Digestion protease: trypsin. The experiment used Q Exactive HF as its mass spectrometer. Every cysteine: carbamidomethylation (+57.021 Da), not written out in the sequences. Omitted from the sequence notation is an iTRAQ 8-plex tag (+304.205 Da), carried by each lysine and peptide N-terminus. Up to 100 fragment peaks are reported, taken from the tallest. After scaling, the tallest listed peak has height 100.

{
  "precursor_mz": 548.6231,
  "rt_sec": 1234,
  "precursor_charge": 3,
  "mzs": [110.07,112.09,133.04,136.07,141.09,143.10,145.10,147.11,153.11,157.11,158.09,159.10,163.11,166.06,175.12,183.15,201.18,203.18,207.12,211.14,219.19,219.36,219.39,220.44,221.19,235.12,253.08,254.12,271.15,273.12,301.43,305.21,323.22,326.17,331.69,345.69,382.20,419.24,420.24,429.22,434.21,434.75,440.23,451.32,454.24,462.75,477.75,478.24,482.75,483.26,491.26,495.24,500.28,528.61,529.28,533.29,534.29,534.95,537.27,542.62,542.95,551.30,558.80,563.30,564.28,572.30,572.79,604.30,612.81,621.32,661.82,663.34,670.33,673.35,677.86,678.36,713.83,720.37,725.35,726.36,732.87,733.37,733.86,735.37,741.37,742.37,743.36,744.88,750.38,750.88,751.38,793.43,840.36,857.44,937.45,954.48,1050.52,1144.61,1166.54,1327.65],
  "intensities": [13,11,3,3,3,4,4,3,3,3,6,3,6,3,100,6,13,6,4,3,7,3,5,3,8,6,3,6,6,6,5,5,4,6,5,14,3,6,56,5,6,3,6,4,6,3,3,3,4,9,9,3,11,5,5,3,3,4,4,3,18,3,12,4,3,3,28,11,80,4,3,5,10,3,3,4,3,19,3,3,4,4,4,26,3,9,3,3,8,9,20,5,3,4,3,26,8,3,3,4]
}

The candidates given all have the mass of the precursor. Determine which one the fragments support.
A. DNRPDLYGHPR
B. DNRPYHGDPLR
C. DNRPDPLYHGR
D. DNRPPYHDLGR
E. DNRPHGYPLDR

Candidate E: DNRPHGYPLDR. b and y ion matches: 10 for A, 12 for B, 10 for C, 10 for D and 18 for E.

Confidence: secure
Peak annotations: 175.12 (y1); 500.28 (y4); 663.34 (y5); 720.37 (y6); 857.44 (y7); 429.22 (y7++); 954.48 (y8); 477.75 (y8++); 612.81 (y10++); 420.24 (b1); 534.29 (b2); 345.69 (b3++); 462.75 (b5++); 491.26 (b6++); 572.79 (b7++); 621.32 (b8++); 677.86 (b9++); 735.37 (b10++); 157.11 (y1-H2O); 158.09 (y1-NH3); 273.12 (y2-NH3); 483.26 (y4-NH3); 937.45 (y8-NH3); 604.30 (y10-NH3++); 673.35 (b3-NH3); 454.24 (b5-NH3++); 482.75 (b6-NH3++); 564.28 (b7-NH3++); 726.36 (b10-H2O++); 542.62 (p-H2O+++); 542.95 (p-NH3+++); 183.15 (internal PL-CO); 207.12 (internal PH-CO); 211.14 (internal PL); 235.12 (internal PH); 271.15 (internal NR); 326.17 (internal PLD); 110.07 (immonium H); 112.09 (immonium R-NH3); 136.07 (immonium Y); 678.36 (b9++ M+1)